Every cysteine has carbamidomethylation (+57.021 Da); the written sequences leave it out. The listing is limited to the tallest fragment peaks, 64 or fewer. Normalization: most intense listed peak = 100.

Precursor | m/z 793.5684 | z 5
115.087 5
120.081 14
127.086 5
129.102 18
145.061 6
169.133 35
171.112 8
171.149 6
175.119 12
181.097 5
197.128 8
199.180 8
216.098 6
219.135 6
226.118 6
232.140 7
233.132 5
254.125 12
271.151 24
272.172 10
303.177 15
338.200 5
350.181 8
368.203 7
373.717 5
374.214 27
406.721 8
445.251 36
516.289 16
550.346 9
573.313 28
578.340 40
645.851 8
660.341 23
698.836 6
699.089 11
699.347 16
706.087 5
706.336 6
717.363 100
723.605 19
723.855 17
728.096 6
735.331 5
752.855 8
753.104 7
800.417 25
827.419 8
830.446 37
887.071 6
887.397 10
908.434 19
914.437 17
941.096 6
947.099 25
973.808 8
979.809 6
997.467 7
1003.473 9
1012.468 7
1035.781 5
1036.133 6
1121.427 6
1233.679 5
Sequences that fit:
#1 NRPPLPAGTNSKGPPDFSS[Phospho]DEEREPT[Phospho]PVLGSGAAAAGR isolated at M+1	50%
#2 NRPPLPAGTNSKGPPDFS[Phospho]SDEEREPT[Phospho]PVLGSGAAAAGR isolated at M+1	35%
#3 NRPPLPAGTNSKGPPDFS[Phospho]S[Phospho]DEEREPTPVLGSGAAAAGR isolated at M+1	10%
The fragments leave the site open.
Protein's organism: Homo sapiens
Observed mass: 3962.806 Da (M+1 peak)
Marked peaks (top candidate):
115.087 5 unassigned
120.081 14 immonium F
127.086 5 unassigned
129.102 18 unassigned
145.061 6 int. GS
169.133 35 int. PV-28
171.112 8 int. LG
171.149 6 unassigned
175.119 12 y1
181.097 5 unassigned
197.128 8 int. PV
199.180 8 unassigned
216.098 6 int. TN
219.135 6 unassigned
226.118 6 int. PAG
232.140 7 y2
233.132 5 b4^2+
254.125 12 b2-17
271.151 24 b2
272.172 10 unassigned
303.177 15 y3
338.200 5 b6^2+
350.181 8 y9-18^2+
368.203 7 b3
373.717 5 b7^2+
374.214 27 y4
406.721 8 y10-18^2+
445.251 36 y5
516.289 16 y6
550.346 9 a5
573.313 28 y7
578.340 40 b5
645.851 8 b13^2+
660.341 23 y8
698.836 6 unassigned
699.089 11 unassigned
699.347 16 y9-18
706.087 5 unassigned
706.336 6 unassigned
717.363 100 y9
723.605 19 unassigned
723.855 17 unassigned
728.096 6 unassigned
735.331 5 unassigned
752.855 8 unassigned
753.104 7 unassigned
800.417 25 b16^2+
827.419 8 unassigned
830.446 37 y10
887.071 6 b24^3+
887.397 10 unassigned
908.434 19 unassigned
914.437 17 unassigned
941.096 6 unassigned
947.099 25 unassigned
973.808 8 unassigned
979.809 6 unassigned
997.467 7 unassigned
1003.473 9 unassigned
1012.468 7 unassigned
1035.781 5 unassigned
1036.133 6 unassigned
1121.427 6 unassigned
1233.679 5 b12

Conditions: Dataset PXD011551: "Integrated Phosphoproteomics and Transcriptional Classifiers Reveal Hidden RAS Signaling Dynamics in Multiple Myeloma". The sample was prepared from Homo sapiens. Conditions of this sample: health: multiple myeloma; strain: AMO-1; extract: phosphopeptide enrichment (Fe3+-IMAC). For digestion, trypsin was used. Data were collected with HCD fragmentation on Q Exactive Plus.